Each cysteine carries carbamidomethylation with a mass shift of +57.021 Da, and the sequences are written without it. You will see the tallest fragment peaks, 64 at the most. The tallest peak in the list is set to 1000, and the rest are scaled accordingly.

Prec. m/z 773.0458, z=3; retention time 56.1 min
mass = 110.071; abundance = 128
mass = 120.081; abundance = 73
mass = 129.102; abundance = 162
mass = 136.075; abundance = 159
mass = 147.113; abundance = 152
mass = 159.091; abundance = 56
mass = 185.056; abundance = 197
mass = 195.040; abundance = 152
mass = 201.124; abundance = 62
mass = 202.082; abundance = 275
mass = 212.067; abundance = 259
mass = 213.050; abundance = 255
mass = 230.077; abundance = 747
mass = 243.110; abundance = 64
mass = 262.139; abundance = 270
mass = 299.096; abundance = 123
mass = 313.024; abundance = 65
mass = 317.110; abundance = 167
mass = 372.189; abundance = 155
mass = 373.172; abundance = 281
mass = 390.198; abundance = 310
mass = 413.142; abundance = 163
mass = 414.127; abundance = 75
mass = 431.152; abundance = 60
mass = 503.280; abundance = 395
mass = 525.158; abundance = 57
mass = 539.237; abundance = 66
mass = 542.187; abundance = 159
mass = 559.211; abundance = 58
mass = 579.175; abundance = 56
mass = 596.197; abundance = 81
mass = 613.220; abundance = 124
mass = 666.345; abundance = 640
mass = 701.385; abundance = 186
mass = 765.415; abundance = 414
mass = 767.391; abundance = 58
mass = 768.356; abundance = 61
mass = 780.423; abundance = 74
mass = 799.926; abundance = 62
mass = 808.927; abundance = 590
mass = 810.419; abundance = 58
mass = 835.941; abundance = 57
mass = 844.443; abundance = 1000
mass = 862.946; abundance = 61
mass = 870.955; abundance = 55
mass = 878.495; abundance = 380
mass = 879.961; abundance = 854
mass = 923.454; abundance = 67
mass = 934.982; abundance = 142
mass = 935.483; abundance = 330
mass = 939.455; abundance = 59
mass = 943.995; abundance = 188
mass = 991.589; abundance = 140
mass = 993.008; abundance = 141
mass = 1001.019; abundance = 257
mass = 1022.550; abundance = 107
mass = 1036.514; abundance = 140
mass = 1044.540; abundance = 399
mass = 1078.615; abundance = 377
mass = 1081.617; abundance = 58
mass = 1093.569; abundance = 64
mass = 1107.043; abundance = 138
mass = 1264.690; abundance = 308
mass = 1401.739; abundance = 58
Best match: DNSNQAAGGTHWSLLVYLQDK
Match probability: 0.99
Other contenders: none found
Formula: C101H153N29O34
Monoisotopic mass: 2316.1135 Da
Explained intensity: 87%
Backbone bonds with an ion: 18 of 20
Measured neutral mass: 2316.116 Da
Residues whose order the peaks leave open: D1-N2, G9-T10
Fragment assignments:
147.113	y1
262.139	y2
390.198	y3
503.280	y4
666.345	y5
765.415	y6
878.495	y7
991.589	y8
1078.615	y9
1264.690	y10
1401.739	y11
701.385	y11++
780.423	y13++
808.927	y14++
844.443	y15++
879.961	y16++
943.995	y17++
1001.019	y18++
1044.540	y19++
230.077	b2
317.110	b3
431.152	b4
559.211	b5
129.102	y1-H2O
372.189	y3-H2O
373.172	y3-NH3
799.926	y14-H2O++
835.941	y15-NH3++
870.955	y16-H2O++
934.982	y17-H2O++
935.483	y17-NH3++
212.067	b2-H2O
213.050	b2-NH3
299.096	b3-H2O
413.142	b4-H2O
414.127	b4-NH3
542.187	b5-NH3
613.220	b6-NH3
768.356	b15-NH3++
202.082	a2
201.124	int SL
243.110	int NQ
110.071	imm H
136.075	imm Y
159.091	imm W

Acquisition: Organism: Homo sapiens. Acquired with HCD fragmentation.